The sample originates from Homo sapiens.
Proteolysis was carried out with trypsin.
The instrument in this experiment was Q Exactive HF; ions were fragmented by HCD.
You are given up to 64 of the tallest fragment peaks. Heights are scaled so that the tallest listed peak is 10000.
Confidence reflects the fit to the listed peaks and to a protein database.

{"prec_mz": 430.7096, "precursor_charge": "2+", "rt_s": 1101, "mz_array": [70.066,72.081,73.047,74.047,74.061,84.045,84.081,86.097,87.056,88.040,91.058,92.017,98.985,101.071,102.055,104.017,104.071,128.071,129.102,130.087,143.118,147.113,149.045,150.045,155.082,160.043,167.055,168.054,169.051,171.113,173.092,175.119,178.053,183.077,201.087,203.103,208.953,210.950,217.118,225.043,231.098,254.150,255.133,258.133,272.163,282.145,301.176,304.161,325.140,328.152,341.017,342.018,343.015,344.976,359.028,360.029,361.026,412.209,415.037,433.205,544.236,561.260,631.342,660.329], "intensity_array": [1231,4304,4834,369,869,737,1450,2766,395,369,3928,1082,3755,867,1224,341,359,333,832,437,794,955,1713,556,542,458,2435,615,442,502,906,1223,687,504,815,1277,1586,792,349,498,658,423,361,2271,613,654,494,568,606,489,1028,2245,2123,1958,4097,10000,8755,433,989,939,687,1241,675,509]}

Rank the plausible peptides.
EAVQEER, 98%

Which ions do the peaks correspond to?
72.081,imm V
561.260,y4
102.055,a1
175.119,y1
433.205,y3
173.092,a2
101.071,imm Q
201.087,b2
84.045,imm E-H2O
544.236,y4-NH3
282.145,b3-H2O
272.163,a3
304.161,y2
660.329,y5
183.077,b2-H2O

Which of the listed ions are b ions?
b2.

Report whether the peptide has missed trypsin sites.
The peptide contains none.

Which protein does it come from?
Retinoic acid receptor RXR-beta (RXRB, P28702), residues 273 to 279; the same sequence is also encoded elsewhere (other genes: 2).

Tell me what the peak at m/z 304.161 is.
The peak at m/z 304.161 is the ion y2, which here means the last 2 residues (ER), charge 1+.